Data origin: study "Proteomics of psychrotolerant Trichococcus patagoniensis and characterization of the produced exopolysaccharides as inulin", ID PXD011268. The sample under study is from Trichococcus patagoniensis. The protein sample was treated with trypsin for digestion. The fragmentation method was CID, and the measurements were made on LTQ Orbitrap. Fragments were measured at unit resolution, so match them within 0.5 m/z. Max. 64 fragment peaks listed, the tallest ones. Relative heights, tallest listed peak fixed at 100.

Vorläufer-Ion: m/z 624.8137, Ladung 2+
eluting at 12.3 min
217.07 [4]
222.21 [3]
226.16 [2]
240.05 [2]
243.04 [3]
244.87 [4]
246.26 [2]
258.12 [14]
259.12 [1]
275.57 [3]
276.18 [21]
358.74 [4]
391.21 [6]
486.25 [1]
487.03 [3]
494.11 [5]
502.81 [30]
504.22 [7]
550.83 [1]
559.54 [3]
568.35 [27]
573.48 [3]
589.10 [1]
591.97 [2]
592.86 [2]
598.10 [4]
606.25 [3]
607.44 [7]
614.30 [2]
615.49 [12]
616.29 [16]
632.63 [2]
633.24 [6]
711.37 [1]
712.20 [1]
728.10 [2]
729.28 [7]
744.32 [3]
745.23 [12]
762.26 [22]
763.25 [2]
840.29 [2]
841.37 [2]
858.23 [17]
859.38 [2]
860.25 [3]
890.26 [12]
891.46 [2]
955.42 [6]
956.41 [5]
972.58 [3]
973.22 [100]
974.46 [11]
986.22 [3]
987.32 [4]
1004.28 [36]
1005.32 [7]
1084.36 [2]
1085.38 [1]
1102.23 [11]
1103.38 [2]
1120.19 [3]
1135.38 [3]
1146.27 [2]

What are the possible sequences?
IMNKEEIDEK [99%]

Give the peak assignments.
ion	m/z
b8	973.22
y8	1004.28
y8(2+)	502.81
y9(2+)	568.35
y6	762.26
y2	276.18
b7	858.23
y2-18	258.12
y7	890.26
precursor-18(2+)	615.49
b6	745.23
b9	1102.23
y4	504.22
y8 iso1	1005.32
y3	391.21
b8-18	955.42
y5	633.24
a2	217.07
b2	244.87
y8-17	987.32
b5-18	598.10
y6-18	744.32
y9	1135.38
y8-18	986.22
y6 iso1	763.25
y7 iso1	891.46
b7-17	841.37
b7 iso1	859.38
b9 iso1	1103.38